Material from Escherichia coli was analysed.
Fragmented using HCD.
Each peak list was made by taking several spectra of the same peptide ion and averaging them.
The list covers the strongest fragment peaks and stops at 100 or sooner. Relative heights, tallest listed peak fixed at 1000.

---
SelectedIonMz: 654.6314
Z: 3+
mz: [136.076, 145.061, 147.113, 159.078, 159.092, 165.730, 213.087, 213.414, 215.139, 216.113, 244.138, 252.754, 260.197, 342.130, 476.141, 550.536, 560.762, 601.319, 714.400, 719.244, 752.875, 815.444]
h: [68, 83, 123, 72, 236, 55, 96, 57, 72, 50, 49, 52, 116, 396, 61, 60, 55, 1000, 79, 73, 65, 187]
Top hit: N[Deamidated]GGDMGWLEDATIPDELK - 90%
PTMs: deamidation on N1
Elemental formula: C84H128N20O32S
Calculated monoisotopic mass: 1960.8724 Da
Backbone bonds with an ion: 7 of 17
Protein match: Periplasmic chaperone PpiD (ppiD, P0ADY1)
Location: 311-328
Species: Escherichia coli
Order not shown by the fragments: N1-M5, G6-W7, L8-A11, P14-E16
Identified fragments:
| m/z | ion |
|---|---|
| 147.113 | y1 +K |
| 260.197 | y2 +L |
| 601.319 | y5 +PDE |
| 714.400 | y6 +I |
| 815.444 | y7 +T |
| 476.141 | b5 |
| 719.244 | b7 +GW |
| 145.061 | a2 |
| 213.087 | internal PD |
| 215.139 | internal TI |
| 342.130 | internal PDE |
| 159.092 | immonium W |